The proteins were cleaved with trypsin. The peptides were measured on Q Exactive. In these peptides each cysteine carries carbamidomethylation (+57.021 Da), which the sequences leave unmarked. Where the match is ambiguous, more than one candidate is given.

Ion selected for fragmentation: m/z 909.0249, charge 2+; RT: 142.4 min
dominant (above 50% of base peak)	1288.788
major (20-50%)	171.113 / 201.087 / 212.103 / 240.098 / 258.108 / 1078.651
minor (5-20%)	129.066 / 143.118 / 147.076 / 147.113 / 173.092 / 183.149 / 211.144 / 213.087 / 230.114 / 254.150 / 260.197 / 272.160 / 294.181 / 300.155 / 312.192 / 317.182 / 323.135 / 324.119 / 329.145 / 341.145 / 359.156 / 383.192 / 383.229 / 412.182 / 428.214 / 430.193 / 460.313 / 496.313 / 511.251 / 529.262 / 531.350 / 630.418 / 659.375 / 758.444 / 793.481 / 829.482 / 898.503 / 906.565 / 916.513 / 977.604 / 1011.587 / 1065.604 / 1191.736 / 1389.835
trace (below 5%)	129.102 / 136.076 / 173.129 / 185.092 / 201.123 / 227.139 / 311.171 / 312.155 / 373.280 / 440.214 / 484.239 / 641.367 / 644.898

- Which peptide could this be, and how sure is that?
  VAEQTPLTALYVASLIK 99%

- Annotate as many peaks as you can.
  129.102 y1-H2O; 136.076 imm Y; 143.118 a2; 147.113 y1; 171.113 b2; 173.092 int(TA); 173.129 int(SL-CO); 183.149 int(PL-CO); 201.087 int(AE); 201.123 int(SL); 211.144 int(PL); 212.103 int(QT-H2O); 230.114 int(QT); 240.098 int(EQ-H2O); 258.108 int(EQ); 260.197 y2; 272.160 a3; 294.181 int(TPL-H2O); 300.155 b3; 312.192 int(TPL); 329.145 int(AEQ); 341.145 int(EQT-H2O); 359.156 int(EQT); 373.280 y3; 383.229 int(PLTA); 428.214 b4; 430.193 int(AEQT); 460.313 y4; 496.313 int(PLTAL); 511.251 b5-H2O; 529.262 b5; 531.350 y5; 630.418 y6; 644.898 y12++; 659.375 int(PLTALY); 793.481 y7; 906.565 y8; 977.604 y9; 1078.651 y10; 1191.736 y11; 1288.788 y12; 1389.835 y13

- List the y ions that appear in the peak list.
  y1, y2, y3, y4, y5, y6, y7, y8, y9, y10, y11, y12 and y13.

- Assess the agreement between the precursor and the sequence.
  Expected m/z 909.0246; deviation +0.4 ppm.

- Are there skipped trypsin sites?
  None present.

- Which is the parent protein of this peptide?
  aldehyde dehydrogenase (NAD(+)) (LOC127367446, A0A8C4I7D7), residues 247 to 263.